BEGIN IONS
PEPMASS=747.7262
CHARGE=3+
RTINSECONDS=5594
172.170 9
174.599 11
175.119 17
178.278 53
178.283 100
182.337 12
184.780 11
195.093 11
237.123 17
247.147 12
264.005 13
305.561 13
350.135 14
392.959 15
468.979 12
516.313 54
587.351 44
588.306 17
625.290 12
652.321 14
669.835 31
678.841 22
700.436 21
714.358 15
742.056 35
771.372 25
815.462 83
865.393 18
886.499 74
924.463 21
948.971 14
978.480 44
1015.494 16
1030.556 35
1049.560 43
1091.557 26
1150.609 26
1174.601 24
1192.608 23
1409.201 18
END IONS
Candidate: KEEYLSDILTYADIADIIR
Estimated probability: 0.99
Could also be: -
Calculated monoisotopic mass: 2240.1576 Da
Error: -0.4 ppm
Intensity explained: 53%
Order taken from the database: K1-D7, D16-I18
Assigned peaks: 815.46: y7; 886.50: y8; 516.31: y4; 587.35: y5; 978.48: b8; 1049.56: y9; 742.06: precursor-NH3^3; 1150.61: y10; 1091.56: b9; 771.37: b13^2; 1174.60: b10-H2O; 1192.61: b10; 700.44: y6; 865.39: b7; 175.12: y1; 350.14: internal-YAD

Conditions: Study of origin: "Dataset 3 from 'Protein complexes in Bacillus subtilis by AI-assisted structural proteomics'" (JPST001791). Organism(s): Bacillus subtilis subsp. subtilis str. 168. Cells crosslinked in suspension with DSSO, lysed; soluble proteome fractionated by protein SEC into pools; tryptic digestion; crosslinked peptides enriched by SCX and separated by peptide SEC; Orbitrap Fusion Lumos or Q Exactive HF LC-MS/MS. Sample details: strain: 168; material: cells, soluble proteome; treatment: in-cell crosslinking with DSSO; extract: crosslinked peptides enriched by cation exchange and size exclusion chromatography. Peptides were generated by digestion with trypsin. The data come from Orbitrap Fusion Lumos.